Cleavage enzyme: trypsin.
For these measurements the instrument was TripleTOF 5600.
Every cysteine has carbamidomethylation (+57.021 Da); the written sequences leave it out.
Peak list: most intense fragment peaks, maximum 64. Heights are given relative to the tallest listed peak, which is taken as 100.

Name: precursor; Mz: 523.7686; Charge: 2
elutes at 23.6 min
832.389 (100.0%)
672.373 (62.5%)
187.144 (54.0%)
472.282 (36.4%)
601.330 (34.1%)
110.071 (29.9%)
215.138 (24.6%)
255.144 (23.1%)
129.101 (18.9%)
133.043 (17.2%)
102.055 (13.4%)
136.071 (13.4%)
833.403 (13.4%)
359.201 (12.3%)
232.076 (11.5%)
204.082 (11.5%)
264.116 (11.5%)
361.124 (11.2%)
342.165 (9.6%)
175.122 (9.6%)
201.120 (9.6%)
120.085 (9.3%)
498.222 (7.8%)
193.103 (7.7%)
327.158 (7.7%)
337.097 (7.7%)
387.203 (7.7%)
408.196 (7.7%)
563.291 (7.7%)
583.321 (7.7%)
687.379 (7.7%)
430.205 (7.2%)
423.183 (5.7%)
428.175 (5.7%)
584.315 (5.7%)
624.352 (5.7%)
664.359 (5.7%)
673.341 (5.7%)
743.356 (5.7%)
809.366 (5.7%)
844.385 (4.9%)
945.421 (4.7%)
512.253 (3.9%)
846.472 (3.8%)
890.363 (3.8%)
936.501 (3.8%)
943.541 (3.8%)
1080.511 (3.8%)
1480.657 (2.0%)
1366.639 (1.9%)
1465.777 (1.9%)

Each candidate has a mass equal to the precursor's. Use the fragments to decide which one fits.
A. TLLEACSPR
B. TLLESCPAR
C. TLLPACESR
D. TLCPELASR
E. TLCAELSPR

Candidate E.

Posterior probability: 99%
Interpreted peaks: 175.122: y1 | 359.201: y3 | 472.282: y4 | 601.330: y5 | 672.373: y6 | 832.389: y7 | 215.138: b2 | 255.144: y2-17 | 583.321: y5-18 | 584.315: y5-17 | 408.196: y7-17(2+) | 187.144: a2 | 201.120: internal-LS | 232.076: internal-CA | 102.055: Imm-E | 133.043: Imm-C(cam)